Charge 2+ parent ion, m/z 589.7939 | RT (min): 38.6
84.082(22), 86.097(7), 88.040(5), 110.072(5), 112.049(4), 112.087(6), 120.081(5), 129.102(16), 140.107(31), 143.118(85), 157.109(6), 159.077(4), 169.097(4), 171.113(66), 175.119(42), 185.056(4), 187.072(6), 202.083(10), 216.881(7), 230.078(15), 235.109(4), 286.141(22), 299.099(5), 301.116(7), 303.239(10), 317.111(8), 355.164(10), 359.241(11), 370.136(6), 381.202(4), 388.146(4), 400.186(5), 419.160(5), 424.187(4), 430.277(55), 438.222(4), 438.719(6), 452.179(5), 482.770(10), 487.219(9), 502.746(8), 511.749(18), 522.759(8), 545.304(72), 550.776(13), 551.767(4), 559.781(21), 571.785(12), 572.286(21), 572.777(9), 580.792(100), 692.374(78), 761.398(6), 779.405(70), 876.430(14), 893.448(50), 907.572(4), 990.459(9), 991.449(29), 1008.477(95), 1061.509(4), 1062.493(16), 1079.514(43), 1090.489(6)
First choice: VADNSFDAK(prop)R, good
Molecular formula: C50H79N15O18
Monoisotopic mass: 1177.5728 Da
Bond coverage: 9 of 9
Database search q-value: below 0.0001
Source protein: Nucleolar and coiled-body phosphoprotein 1 (NOLC1, Q14978)
Location: 639-648
Observed mass: 1177.573 Da
Order not fixed by the main ion series: none
What each peak is: 580.792 -> parent-H2O²⁺, 1008.477 -> y(8), 143.118 -> a(2), 692.374 -> y(5), 545.304 -> y(4), 779.405 -> y(6), 171.113 -> b(2), 430.277 -> y(3), 893.448 -> y(7), 1079.514 -> y(9), 175.119 -> y(1), 991.449 -> y(8)-NH3, 286.141 -> b(3), 1062.493 -> y(9)-NH3, 230.078 -> int DN, 876.430 -> y(7)-NH3, 359.241 -> y(2), 202.083 -> int NS, 990.459 -> y(8)-H2O, 487.219 -> b(5), 317.111 -> int DNS, 301.116 -> int ADN, 761.398 -> y(6)-H2O, 157.109 -> y(1)-H2O, 112.087 -> imm. R-NH3, 438.719 -> y(7)-NH3²⁺, 187.072 -> int AD, 120.081 -> imm. F, 400.186 -> b(4), 299.099 -> int DNS-H2O, 88.040 -> imm. D, 159.077 -> int AD-CO, 381.202 -> y(6)-H2O²⁺, 438.222 -> y(7)-H2O²⁺, 388.146 -> int ADNS, 1061.509 -> y(9)-H2O, 235.109 -> int SF

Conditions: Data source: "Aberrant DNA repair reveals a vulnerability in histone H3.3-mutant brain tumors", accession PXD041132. The sample was prepared from Homo sapiens. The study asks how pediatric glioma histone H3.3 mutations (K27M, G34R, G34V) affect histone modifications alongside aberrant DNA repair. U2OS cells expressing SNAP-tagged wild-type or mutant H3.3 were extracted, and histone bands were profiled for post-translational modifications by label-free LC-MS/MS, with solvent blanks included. Sample conditions: strain: U2OS; material: cells (histone gel bands from total extract). Proteolysis: trypsin. Acquired on Q Exactive HF with HCD.